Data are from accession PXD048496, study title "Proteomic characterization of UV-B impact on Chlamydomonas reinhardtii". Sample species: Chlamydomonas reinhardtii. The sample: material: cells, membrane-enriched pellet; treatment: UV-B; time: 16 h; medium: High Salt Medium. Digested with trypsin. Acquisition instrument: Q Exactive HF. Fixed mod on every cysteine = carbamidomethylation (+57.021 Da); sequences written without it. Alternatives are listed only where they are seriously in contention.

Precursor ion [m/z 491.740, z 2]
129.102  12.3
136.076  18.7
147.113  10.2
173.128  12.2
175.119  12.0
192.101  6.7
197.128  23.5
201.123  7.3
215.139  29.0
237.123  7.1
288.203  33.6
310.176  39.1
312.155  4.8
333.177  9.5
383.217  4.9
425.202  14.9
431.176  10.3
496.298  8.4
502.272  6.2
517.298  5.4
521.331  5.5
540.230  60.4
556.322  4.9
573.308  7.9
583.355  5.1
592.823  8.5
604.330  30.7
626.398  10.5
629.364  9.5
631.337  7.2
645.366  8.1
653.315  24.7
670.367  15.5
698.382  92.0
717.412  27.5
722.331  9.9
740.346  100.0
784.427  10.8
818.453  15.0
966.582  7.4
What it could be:
- EISLDDYK, secure
Modifications: none
Formula: C43H67N9O17
Monoisotopic mass: 981.4655 Da
Intensity explained: 48%
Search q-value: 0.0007
Protein match: Peroxiredoxin (CHLRE_02g114600v5, A8I2V3)
Observed mass: 981.465 Da
Residues whose order the peaks leave open: E1-I2
Peak identities:
147.113  y1
310.176  y2
425.202  y3
540.230  y4
653.315  y5
740.346  y6
129.102  y1-H2O
722.331  y6-H2O
312.155  b3-H2O
215.139  a2
173.128  int. IS-CO
201.123  int. IS
431.176  int. SLDD
136.076  imm(Y)